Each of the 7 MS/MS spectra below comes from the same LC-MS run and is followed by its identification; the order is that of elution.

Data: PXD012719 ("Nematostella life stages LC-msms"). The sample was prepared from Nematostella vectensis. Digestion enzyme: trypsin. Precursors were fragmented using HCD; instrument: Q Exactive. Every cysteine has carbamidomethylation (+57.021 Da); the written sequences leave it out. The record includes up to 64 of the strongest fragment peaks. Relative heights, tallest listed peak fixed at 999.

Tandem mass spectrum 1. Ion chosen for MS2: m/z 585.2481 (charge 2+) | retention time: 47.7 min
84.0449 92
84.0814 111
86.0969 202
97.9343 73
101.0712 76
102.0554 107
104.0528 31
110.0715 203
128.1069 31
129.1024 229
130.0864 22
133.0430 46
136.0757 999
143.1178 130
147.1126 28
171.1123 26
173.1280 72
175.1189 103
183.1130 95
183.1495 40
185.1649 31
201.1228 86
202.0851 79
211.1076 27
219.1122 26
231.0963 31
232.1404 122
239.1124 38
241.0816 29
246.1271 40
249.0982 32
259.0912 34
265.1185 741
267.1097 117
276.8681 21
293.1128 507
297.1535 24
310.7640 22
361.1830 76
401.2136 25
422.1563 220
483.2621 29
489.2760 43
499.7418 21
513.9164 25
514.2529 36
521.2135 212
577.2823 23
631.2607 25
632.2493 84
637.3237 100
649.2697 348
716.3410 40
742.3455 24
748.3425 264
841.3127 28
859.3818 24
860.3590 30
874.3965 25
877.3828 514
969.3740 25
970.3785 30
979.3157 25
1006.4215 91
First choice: YEEVQCEGR
Probability correct: 99%
Alternatives: n/a
Elemental formula: C47H72N14O19S; Source protein: Thyroglobulin type-1 domain-containing protein (NEMVEDRAFT_v1g107566, A7S7C0); Neutral mass: 1168.482 Da
Ions assigned: 175.12 y(1), 232.14 y(2), 361.18 y(3), 521.21 y(4), 649.27 y(5), 748.34 y(6), 877.38 y(7), 1006.42 y(8), 293.11 b(2), 422.16 b(3), 860.36 y(7)-NH3, 265.12 a(2), 231.10 internal-EE-CO, 241.08 internal-EE-H2O, 259.09 internal-EE, 84.04 immonium E-H2O, 101.07 immonium Q, 102.06 immonium E, 133.04 immonium C(cam), 136.08 immonium Y

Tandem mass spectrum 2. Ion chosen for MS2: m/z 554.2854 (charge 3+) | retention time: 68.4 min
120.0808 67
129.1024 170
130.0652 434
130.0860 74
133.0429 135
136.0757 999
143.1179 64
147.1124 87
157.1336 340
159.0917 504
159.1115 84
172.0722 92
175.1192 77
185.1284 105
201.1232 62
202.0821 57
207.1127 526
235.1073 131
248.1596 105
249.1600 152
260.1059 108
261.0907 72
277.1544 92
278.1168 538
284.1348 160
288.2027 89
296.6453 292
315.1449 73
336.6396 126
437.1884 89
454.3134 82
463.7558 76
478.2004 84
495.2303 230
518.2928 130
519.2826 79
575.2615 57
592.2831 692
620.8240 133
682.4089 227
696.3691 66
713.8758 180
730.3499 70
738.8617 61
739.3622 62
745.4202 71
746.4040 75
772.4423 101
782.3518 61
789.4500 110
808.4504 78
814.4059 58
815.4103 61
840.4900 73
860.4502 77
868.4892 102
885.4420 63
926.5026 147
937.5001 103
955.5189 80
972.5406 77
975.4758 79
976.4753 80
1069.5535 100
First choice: AYSVWQHAQQTLTK
Probability correct: 90%
Alternatives: n/a
Elemental formula: C75H113N21O22; Source protein: Sorting nexin-2 (NEMVEDRAFT_v1g134716, A7SW17); Neutral mass: 1659.834 Da
Ions assigned: 147.11 y(1), 248.16 y(2), 789.45 y(7), 926.50 y(8), 463.76 y(8)²⁺, 620.82 y(10)²⁺, 713.88 y(12)²⁺, 235.11 b(2), 129.10 y(1)-H2O, 130.09 y(1)-NH3, 207.11 a(2), 136.08 immonium Y, 159.09 immonium W

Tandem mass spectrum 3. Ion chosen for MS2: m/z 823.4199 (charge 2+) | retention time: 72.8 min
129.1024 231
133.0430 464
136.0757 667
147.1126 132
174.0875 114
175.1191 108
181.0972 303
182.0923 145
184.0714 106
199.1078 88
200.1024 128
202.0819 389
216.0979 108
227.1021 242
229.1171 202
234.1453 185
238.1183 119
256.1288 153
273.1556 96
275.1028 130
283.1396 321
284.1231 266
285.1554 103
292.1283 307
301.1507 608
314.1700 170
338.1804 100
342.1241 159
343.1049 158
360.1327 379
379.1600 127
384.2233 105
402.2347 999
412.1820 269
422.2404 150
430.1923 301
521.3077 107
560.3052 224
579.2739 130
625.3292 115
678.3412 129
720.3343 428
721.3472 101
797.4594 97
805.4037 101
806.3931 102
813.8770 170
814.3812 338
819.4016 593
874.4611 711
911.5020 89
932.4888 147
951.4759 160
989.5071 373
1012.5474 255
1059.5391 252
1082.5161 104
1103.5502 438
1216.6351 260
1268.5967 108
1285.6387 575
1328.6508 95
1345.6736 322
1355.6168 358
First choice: NSVELNGIVCGTPASK
Probability correct: 90%
Alternatives: n/a
Elemental formula: C68H116N20O25S; Source protein: Laminin subunit beta-1 (NEMVEDRAFT_v1g187372, A7S9X8); Neutral mass: 1644.825 Da
Ions assigned: 147.11 y(1), 234.15 y(2), 402.23 y(4), 560.31 y(6), 720.33 y(7), 819.40 y(8), 932.49 y(9), 989.51 y(10), 1103.55 y(11), 1216.64 y(12), 1345.67 y(13), 202.08 b(2), 301.15 b(3), 430.19 b(4), 129.10 y(1)-H2O, 384.22 y(4)-H2O, 1328.65 y(13)-NH3, 184.07 b(2)-H2O, 283.14 b(3)-H2O, 284.12 b(3)-NH3, 412.18 b(4)-H2O, 174.09 a(2), 273.16 a(3), 181.10 internal-TP-H2O, 199.11 internal-TP, 229.12 internal-VE, 238.12 internal-GTP-H2O, 256.13 internal-GTP, 285.16 internal-LNG, 133.04 immonium C(cam)
Further peaks fit a co-eluting peptide: YQSGEMTEAEVFQK [z=2] - 292.13 b(2), 379.16 b(3), 422.24 y(3), 521.31 y(4), 951.48 y(8), 1082.52 y(9), 1355.62 y(12)

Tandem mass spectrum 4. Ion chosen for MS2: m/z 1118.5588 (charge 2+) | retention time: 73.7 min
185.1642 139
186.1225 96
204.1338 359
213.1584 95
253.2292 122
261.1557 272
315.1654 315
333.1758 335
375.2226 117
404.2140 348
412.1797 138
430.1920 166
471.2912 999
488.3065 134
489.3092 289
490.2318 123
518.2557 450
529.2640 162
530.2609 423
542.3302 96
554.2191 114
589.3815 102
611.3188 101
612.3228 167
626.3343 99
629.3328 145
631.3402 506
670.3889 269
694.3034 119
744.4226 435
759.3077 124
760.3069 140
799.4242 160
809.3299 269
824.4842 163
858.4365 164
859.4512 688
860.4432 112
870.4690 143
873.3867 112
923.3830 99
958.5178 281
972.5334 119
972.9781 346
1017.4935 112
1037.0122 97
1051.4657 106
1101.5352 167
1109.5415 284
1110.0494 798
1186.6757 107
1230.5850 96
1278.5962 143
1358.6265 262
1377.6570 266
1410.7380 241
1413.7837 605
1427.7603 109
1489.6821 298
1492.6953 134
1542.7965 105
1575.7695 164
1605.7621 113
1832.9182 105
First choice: YKGSEEDNKNLVDILNAEGK
Probability correct: 99%
Alternatives: n/a
Elemental formula: C95H154N26O36; Source protein: Aromatic-L-amino-acid decarboxylase (NEMVEDRAFT_v1g204120, A7RYR9); Neutral mass: 2235.103 Da
Ions assigned: 204.13 y(2), 333.18 y(3), 404.21 y(4), 518.26 y(5), 631.34 y(6), 744.42 y(7), 859.45 y(8), 958.52 y(9), 1542.80 y(14), 972.98 y(18)²⁺, 694.30 b(6), 809.33 b(7), 1051.47 b(9), 1278.60 b(11), 1377.66 b(12), 1492.70 b(13), 1605.76 b(14), 186.12 y(2)-H2O, 315.17 y(3)-H2O, 1109.54 parent-H2O²⁺, 1110.05 parent-NH3²⁺, 185.16 internal-LV-CO, 213.16 internal-LV

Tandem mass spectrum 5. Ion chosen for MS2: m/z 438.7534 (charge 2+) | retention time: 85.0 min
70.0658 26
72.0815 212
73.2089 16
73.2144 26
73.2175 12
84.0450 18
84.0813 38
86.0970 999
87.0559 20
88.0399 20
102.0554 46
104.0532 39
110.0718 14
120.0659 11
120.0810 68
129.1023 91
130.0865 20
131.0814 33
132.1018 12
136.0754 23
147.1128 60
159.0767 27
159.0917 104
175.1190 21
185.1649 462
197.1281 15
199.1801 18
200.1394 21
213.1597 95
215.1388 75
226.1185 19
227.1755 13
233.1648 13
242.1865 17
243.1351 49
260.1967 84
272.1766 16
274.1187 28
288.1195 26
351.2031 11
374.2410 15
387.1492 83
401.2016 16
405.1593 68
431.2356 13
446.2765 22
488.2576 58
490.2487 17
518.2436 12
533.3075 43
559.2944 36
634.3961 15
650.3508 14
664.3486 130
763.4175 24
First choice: LVMSWIK
Probability correct: 99%
Alternatives: n/a
Elemental formula: C42H69N9O9S; Source protein: Peptidase M14 domain-containing protein (NEMVEDRAFT_v1g836, A7SWF6); Neutral mass: 875.492 Da
Ions assigned: 147.11 y(1), 260.20 y(2), 446.28 y(3), 533.31 y(4), 664.35 y(5), 763.42 y(6), 213.16 b(2), 431.24 b(4), 129.10 y(1)-H2O, 130.09 y(1)-NH3, 242.19 y(2)-H2O, 185.16 a(2), 274.12 internal-SW, 387.15 internal-MSW-H2O, 405.16 internal-MSW, 518.24 internal-MSWI, 72.08 immonium V, 84.08 immonium K-NH3, 86.10 immonium L/I, 104.05 immonium M, 159.09 immonium W

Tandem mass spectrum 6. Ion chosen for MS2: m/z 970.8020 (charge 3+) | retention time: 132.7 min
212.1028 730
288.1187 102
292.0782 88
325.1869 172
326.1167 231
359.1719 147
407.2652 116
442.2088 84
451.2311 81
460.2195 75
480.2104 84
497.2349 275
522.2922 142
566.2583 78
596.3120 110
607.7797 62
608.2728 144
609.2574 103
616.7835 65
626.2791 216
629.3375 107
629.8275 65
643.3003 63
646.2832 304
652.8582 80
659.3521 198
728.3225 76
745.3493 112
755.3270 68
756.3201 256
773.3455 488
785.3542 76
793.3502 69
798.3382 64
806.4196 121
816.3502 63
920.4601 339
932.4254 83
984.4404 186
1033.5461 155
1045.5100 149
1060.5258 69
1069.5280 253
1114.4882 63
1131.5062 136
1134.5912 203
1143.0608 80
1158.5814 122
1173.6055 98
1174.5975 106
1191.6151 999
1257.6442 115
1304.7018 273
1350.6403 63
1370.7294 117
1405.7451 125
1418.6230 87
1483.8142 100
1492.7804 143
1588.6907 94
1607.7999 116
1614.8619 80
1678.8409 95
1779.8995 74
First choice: PNLGDEFPNFTADSTIGTINFHDFIK
Probability correct: 99%
Alternatives: n/a
Elemental formula: C133H192N32O42; Source protein: Thioredoxin domain-containing protein (NEMVEDRAFT_v1g234225, A7RMT9); Neutral mass: 2909.384 Da
Ions assigned: 407.27 y(3), 522.29 y(4), 659.35 y(5), 806.42 y(6), 920.46 y(7), 1033.55 y(8), 1134.59 y(9), 1191.62 y(10), 596.31 y(10)²⁺, 1304.70 y(11), 652.86 y(11)²⁺, 1405.75 y(12), 1492.78 y(13), 1607.80 y(14), 1678.84 y(15), 1779.90 y(16), 1069.53 y(19)²⁺, 1143.06 y(20)²⁺, 212.10 b(2), 325.19 b(3), 497.23 b(5), 626.28 b(6), 773.35 b(7), 984.44 b(9), 1131.51 b(10), 1418.62 b(13), 1173.61 y(10)-H2O, 1174.60 y(10)-NH3, 1060.53 y(19)-H2O²⁺, 480.21 b(5)-NH3, 608.27 b(6)-H2O, 609.26 b(6)-NH3, 756.32 b(7)-NH3, 1114.49 b(10)-NH3, 1588.69 b(15)-H2O, 745.35 a(7), 288.12 internal-TAD, 359.17 internal-FPN, 460.22 internal-PNFT, 646.28 internal-PNFTAD

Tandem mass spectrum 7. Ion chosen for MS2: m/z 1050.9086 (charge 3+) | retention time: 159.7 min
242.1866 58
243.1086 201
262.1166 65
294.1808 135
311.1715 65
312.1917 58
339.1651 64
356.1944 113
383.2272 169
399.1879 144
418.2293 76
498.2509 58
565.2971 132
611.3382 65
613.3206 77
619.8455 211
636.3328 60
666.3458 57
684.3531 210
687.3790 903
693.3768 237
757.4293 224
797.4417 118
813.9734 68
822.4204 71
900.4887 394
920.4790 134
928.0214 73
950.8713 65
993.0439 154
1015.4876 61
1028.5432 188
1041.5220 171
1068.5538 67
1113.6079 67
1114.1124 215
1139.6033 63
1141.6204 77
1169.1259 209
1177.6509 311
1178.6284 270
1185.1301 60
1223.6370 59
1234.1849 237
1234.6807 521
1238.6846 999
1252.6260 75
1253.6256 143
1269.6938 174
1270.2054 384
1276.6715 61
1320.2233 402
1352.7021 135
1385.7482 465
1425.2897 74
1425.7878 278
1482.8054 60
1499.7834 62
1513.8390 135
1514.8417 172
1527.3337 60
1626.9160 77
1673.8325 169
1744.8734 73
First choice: VSDPITAIQELEEVLKFPLQGGVPGTSAVR
Probability correct: 99%
Alternatives: n/a
Elemental formula: C141H232N36O45; Source protein: Acyl-CoA dehydrogenase family member 10 (NEMVEDRAFT_v1g102677, A7S305); Neutral mass: 3149.704 Da
Ions assigned: 687.38 y(7), 900.49 y(10), 1028.54 y(11), 1141.62 y(12), 1238.68 y(13), 619.85 y(13)²⁺, 1385.75 y(14), 693.38 y(14)²⁺, 1513.84 y(15), 757.43 y(15)²⁺, 1626.92 y(16), 813.97 y(16)²⁺, 928.02 y(18)²⁺, 1113.61 y(21)²⁺, 1177.65 y(22)²⁺, 1234.18 y(23)²⁺, 1269.69 y(24)²⁺, 1320.22 y(25)²⁺, 1425.29 y(27)²⁺, 1482.81 y(28)²⁺, 399.19 b(4), 613.32 b(6), 684.35 b(7), 797.44 b(8), 611.34 y(13)-NH3²⁺, 1169.13 y(22)-NH3²⁺, 666.35 b(7)-H2O, 242.19 internal-LK, 243.11 internal-QGG, 294.18 internal-PIT-H2O, 311.17 internal-GGVP, 312.19 internal-PIT, 356.19 internal-LQGG, 383.23 internal-PITA, 1234.68 y(23)²⁺ iso1, 1270.21 y(24)²⁺ iso1, 1514.84 y(15) iso1